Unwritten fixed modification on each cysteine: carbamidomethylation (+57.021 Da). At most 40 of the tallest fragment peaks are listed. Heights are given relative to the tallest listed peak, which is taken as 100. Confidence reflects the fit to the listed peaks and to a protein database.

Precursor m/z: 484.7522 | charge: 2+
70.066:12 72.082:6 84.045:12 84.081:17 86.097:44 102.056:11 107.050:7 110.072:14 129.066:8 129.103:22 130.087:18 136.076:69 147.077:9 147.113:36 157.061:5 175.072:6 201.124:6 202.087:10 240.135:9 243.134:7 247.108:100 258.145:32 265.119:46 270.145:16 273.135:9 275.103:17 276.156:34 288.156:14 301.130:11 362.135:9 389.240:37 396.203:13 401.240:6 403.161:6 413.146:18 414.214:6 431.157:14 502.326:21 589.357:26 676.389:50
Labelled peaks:
y1 147.113
y2 276.156
y3 389.240
y4 502.326
y5 589.357
y6 676.389
y1-H2O 129.103
y1-NH3 130.087
y2-H2O 258.145
b2-H2O 275.103
b3-H2O 362.135
a1 102.056
a2 265.119
internal-SS-CO 147.077
internal-SS-H2O 157.061
internal-SS 175.072
internal-SL 201.124
internal-LE 243.134
internal-SSL-H2O 270.145
internal-SSL 288.156
internal-SSLL 401.240
imm. E-H2O 84.045
imm. K-NH3 84.081
imm. L/I 86.097
imm. Y 136.076
Match: EYSSLLEK
Chance of being right: 99%
Modified residues: none | Calculated monoisotopic mass: 967.4862 Da | Precursor error: +3.7 ppm | Share of listed intensity explained: 70% | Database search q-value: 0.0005 | Order not shown by the fragments: E1-Y2

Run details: Source organism: Segatella baroniae B14. Conditions of this sample: strain: B14; material: cells; medium: M2-B. Cleaved with trypsin. Mass spectrometer Q Exactive HF, fragmentation HCD.